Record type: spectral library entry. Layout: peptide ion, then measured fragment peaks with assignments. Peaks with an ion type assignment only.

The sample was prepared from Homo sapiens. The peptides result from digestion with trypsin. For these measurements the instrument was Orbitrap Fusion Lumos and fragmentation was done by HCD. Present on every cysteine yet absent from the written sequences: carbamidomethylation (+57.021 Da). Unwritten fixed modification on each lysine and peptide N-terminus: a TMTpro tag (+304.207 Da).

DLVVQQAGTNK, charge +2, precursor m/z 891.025
305.214		19 (cleaved tag)
420.241		67 (b1)
451.320		28 (y1)
505.333		9 (a2)
533.326		53 (b2)
565.363		31 (y2)
604.399		11 (a3)
632.394		100 (b3)
666.408		11 (y3)
705.425		9 (y4-H2O)
723.432		60 (y4)
731.462		77 (b4)
794.468		42 (y5)
859.520		54 (b5)
882.019		26 (parent-H2O++)
905.499		23 (y6-NH3)
922.528		41 (y6)
959.585		13 (a6)
987.579		41 (b6)
1032.575		11 (y7-H2O)
1033.559		24 (y7-NH3)
1050.585		41 (y7)
1058.616		43 (b7)
1115.635		17 (b8)
1149.654		57 (y8)
1216.683		13 (b9)
1248.715		10 (y9)
1330.731		13 (b10)
1361.802		25 (y10)
Assignment confidence: confident